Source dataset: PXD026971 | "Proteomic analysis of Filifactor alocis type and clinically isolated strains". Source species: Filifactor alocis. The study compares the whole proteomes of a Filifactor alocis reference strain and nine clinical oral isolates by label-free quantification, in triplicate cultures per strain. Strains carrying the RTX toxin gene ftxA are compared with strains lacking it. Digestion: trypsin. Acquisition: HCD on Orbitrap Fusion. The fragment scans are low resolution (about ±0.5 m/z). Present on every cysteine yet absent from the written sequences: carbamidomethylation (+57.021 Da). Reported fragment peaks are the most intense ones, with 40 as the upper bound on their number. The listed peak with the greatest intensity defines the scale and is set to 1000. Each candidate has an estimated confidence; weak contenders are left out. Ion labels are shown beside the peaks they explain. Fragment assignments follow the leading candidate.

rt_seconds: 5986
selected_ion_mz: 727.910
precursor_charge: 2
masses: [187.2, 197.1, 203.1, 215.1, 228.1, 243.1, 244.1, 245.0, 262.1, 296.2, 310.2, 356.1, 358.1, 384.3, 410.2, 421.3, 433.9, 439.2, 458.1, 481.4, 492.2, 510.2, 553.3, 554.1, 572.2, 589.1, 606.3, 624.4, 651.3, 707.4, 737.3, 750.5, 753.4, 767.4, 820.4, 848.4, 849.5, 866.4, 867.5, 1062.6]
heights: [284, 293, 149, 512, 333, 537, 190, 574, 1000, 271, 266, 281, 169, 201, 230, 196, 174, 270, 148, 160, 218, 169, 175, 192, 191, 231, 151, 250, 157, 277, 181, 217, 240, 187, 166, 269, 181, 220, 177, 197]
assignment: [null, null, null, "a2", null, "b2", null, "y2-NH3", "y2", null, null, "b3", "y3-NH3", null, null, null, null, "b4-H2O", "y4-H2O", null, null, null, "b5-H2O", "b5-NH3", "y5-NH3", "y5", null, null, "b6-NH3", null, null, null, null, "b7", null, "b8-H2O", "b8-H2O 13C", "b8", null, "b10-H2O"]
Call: ELITNPVVITLNE, very likely, 90%
Bond coverage: 5 of 12 | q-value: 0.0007 | Protein match: SLH domain-containing protein (HMPREF0389_00223, D6GRL7)